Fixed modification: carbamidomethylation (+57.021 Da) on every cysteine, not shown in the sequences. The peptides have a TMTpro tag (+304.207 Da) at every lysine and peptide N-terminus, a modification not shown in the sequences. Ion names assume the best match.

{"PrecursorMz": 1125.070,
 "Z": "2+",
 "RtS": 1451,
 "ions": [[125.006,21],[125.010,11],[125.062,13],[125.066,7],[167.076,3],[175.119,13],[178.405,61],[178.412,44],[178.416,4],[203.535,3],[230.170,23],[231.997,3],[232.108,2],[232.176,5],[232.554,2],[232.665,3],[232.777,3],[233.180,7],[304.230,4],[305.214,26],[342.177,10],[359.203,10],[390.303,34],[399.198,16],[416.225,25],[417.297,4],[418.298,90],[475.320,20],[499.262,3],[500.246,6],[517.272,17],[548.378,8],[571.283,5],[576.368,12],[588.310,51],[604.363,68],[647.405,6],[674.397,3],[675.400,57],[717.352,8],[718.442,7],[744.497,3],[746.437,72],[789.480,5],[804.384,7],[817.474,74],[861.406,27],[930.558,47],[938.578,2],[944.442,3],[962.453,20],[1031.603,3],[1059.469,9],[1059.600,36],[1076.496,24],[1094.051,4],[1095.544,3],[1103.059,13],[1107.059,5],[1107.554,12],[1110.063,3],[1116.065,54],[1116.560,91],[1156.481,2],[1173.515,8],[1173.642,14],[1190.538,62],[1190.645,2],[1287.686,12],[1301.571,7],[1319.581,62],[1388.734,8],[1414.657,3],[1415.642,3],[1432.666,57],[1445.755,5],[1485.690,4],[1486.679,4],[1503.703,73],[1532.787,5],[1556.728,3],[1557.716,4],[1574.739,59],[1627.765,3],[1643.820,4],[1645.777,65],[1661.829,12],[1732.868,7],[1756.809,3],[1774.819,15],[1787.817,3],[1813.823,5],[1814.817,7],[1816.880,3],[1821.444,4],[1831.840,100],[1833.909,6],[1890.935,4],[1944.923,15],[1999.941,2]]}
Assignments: 175.119: y1 +R, 359.203: y3 +PS, 416.225: y4 +G, 517.272: y5 +T, 588.310: y6 +A, 717.352: y7 +E, 804.384: y8 +S, 861.406: y9 +G, 962.453: y10 +T, 1076.496: y11 +N, 1190.538: y12 +N, 1319.581: y13 +E, 1432.666: y14 +L, 1503.703: y15 +A, 1574.739: y16 +A, 1645.777: y17 +A, 1774.819: y18 +E, 1831.840: y19 +G, 418.298: b1 +L, 475.320: b2 +G, 604.363: b3 +E, 675.400: b4 +A, 746.437: b5 +A, 817.474: b6 +A, 930.558: b7 +L, 1059.600: b8 +E, 1173.642: b9 +N, 1287.686: b10 +N, 1388.734: b11 +T, 1445.755: b12 +G, 1532.787: b13 +S, 1661.829: b14 +E, 1732.868: b15 +A, 1833.909: b16 +T, 1890.935: b17 +G, 342.177: y3-NH3, 399.198: y4-NH3, 499.262: y5-H2O, 500.246: y5-NH3, 571.283: y6-NH3, 944.442: y10-H2O, 1059.469: y11-NH3, 1173.515: y12-NH3, 1301.571: y13-H2O, 1414.657: y14-H2O, 1415.642: y14-NH3, 1485.690: y15-H2O, 1486.679: y15-NH3, 1556.728: y16-H2O, 1557.716: y16-NH3, 1627.765: y17-H2O, 1756.809: y18-H2O, 1813.823: y19-H2O, 1814.817: y19-NH3, 1643.820: b14-H2O, 1816.880: b16-NH3, 390.303: a1, 576.368: a3, 647.405: a4, 718.442: a5, 789.480: a6, 1031.603: a8, 1116.065: parent-H2O(2+), 1116.560: parent-NH3(2+), 305.214: cleaved tag
Best hit: LGEAAALENNTGSEATGPSR
Reliability: 0.99
Other possibilities: none
Calculated mass: 2248.1256 Da
Explained intensity: 84%
Cleavages seen: 18 of 19
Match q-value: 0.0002
Protein match: SH3 and PX domain-containing protein 2B (SH3PXD2B, A1X283)
Location: 449-468
Species: Homo sapiens
Measured neutral mass: 2248.125 Da
Order not fixed by the main ion series: P18-S19

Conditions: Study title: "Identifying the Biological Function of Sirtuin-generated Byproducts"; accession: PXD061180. Organism: Homo sapiens. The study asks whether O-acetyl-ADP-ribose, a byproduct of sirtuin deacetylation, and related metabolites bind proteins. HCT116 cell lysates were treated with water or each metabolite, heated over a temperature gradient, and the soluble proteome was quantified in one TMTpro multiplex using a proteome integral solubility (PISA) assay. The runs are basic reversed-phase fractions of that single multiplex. Sample details: strain: HCT116; material: cell lysate; extract: soluble fraction after 48-58 °C heat gradient; multiplexed treatments: water control, O-acetyl-ADP-ribose, ADP-ribose, nicotinamide, NAD, AMP (1 mM each). Proteins were cut into peptides with trypsin. Peptides were fragmented with HCD and the spectra were recorded on Orbitrap Fusion Lumos.